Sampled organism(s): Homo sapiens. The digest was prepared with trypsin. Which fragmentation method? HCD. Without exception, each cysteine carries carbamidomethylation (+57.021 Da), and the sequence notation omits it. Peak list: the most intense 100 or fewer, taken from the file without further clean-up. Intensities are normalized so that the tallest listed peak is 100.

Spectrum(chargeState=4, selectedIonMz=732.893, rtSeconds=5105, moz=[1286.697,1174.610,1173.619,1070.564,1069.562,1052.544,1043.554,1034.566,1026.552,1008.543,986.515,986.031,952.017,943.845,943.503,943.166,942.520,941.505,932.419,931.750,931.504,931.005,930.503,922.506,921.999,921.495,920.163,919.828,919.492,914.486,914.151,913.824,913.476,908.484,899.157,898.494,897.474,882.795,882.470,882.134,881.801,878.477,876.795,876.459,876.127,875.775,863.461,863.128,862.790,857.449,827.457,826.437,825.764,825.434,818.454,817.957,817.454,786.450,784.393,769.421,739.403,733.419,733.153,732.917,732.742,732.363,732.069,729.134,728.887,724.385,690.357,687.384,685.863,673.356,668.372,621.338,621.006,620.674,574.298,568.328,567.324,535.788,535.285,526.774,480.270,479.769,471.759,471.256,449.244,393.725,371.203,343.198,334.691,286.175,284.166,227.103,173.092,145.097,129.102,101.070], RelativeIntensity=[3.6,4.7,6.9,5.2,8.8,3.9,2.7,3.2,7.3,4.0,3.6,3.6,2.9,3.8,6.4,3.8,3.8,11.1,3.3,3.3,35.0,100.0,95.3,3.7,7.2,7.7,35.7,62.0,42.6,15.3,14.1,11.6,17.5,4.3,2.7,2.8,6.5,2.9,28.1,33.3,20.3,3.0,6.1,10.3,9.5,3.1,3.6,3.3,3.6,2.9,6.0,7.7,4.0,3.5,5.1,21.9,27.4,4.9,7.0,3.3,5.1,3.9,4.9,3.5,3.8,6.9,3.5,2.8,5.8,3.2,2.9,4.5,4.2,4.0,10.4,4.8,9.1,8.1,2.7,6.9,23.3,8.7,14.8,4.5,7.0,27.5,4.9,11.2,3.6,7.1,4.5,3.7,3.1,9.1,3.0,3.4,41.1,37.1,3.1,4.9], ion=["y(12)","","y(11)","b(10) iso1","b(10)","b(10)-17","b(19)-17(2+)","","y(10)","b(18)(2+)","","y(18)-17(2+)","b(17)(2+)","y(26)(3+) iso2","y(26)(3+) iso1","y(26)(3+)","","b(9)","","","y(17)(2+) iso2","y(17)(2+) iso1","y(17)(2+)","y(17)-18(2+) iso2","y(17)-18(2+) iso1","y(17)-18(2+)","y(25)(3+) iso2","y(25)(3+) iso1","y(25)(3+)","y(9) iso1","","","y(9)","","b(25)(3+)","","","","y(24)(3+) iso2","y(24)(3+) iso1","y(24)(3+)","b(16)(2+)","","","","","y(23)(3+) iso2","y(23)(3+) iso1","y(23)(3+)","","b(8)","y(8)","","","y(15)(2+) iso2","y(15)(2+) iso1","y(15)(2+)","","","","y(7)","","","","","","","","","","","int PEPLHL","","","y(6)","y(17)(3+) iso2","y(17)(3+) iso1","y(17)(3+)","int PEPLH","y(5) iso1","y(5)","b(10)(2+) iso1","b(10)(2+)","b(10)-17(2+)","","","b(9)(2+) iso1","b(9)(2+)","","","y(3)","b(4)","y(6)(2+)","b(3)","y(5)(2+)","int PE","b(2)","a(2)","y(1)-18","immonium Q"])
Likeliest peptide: TALGLKENNQPEPLHLFLSSATPVHSK 0.99
Mods: none; Elemental formula: C131H210N36O40; Theoretical neutral mass: 2927.5505 Da; Share of listed intensity explained: 81%; Bonds covered: 18 of 26; Protein match: S-acyl fatty acid synthase thioesterase, medium chain (OLAH, Q9NV23); Position in protein: 110-136; Taxon: Homo sapiens